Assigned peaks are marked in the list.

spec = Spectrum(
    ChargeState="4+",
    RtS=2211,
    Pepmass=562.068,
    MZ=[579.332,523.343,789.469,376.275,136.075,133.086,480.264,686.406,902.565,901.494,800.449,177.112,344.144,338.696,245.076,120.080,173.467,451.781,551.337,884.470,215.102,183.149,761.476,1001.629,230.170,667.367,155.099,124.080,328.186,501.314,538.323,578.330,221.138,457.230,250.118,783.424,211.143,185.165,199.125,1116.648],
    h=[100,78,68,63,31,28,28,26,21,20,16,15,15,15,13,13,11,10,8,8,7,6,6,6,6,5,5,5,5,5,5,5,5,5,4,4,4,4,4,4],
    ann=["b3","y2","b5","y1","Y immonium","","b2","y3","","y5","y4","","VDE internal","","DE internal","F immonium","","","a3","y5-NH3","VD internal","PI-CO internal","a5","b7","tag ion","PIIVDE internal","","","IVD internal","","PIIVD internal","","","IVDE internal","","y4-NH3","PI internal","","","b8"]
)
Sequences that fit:
1) [TMT6plex]-SYVPIIVDEVTNYFK[TMT6plex]: 99%
Modified residues: a TMT 6/10/11-plex tag on the N-terminus and a TMT 6/10/11-plex tag on K15
Chemical formula: C101[13C]8H167N19[15N]2O29
Theoretical neutral mass: 2244.2448 Da
Backbone bonds with an ion: 10 of 14
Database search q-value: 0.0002
Protein match: Uncharacterized protein (CTHT_0058120, G0SCR1)
Residues: 227-241
Species: Chaetomium thermophilum

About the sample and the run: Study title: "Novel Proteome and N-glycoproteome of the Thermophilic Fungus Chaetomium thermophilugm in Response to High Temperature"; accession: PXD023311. The sample is from Thermochaetoides thermophila. Sample details: strain: CGMCC 3.17990; material: mycelium; medium: CCM medium; time: 3 days growth; temperature: 30, 50 and 55 °C mixed in one TMT set; fraction: 15. Protease for the digest: trypsin. Fragmentation: HCD; instrument: Q Exactive Plus.